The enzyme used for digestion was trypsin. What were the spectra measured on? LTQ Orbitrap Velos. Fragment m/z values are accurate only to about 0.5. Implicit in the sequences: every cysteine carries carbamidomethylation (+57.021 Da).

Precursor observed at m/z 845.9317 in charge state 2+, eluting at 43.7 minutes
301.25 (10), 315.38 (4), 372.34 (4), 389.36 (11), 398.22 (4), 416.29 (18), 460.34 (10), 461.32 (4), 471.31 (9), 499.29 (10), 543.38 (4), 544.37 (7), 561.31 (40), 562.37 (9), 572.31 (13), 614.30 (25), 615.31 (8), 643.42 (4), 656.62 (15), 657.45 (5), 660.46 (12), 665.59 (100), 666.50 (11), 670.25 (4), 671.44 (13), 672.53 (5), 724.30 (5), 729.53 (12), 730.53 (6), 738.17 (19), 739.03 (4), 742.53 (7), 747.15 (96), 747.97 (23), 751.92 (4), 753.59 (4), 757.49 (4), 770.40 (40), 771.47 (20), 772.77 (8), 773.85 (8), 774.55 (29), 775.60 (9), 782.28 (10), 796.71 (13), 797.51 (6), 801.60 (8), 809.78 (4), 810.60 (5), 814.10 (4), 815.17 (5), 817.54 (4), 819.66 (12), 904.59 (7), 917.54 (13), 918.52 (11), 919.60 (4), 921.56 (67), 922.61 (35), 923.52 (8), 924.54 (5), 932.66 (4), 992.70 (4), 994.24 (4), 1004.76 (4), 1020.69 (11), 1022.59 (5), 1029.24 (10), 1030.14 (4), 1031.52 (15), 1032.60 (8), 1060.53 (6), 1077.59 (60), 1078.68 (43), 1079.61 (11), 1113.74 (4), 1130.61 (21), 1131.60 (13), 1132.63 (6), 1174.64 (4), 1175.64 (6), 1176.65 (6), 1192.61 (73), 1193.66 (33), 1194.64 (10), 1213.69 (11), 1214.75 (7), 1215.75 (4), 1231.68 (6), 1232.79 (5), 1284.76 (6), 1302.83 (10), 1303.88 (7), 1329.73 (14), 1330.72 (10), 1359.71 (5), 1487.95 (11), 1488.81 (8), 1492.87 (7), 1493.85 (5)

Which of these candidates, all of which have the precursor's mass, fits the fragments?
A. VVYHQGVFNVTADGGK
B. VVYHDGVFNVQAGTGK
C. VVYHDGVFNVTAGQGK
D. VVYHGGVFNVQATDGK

VVYHDGVFNVTAGQGK, labeled C.

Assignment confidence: 99%
Assigned peaks:
ion	m/z
y4	389.36
y5	460.34
a4	471.31
b4	499.29
y6-H2O	543.38
y6-NH3	544.37
y6	561.31
y6 iso1	562.37
b5	614.30
b5 iso1	615.31
y7	660.46
y13^2	665.59
b6	671.44
b6 iso1	672.53
a7	742.53
y14^2	747.15
y8-NH3	757.49
b7	770.40
b7 iso1	771.47
y8	774.55
y8 iso1	775.60
y15^2	796.71
y9-NH3	904.59
b8	917.54
y9	921.56
y9 iso1	922.61
y10	1020.69
b9	1031.52
b9 iso1	1032.60
y11-NH3	1060.53
y11	1077.59
y11 iso1	1078.68
b10	1130.61
b10 iso1	1131.60
y12-H2O	1174.64
y12-NH3	1175.64
y12	1192.61
y12 iso1	1193.66
b11-H2O	1213.69
b11	1231.68
b11 iso1	1232.79
b12-H2O	1284.76
b12	1302.83
b12 iso1	1303.88
y13	1329.73
y13 iso1	1330.72
b13	1359.71
y14	1492.87
y14 iso1	1493.85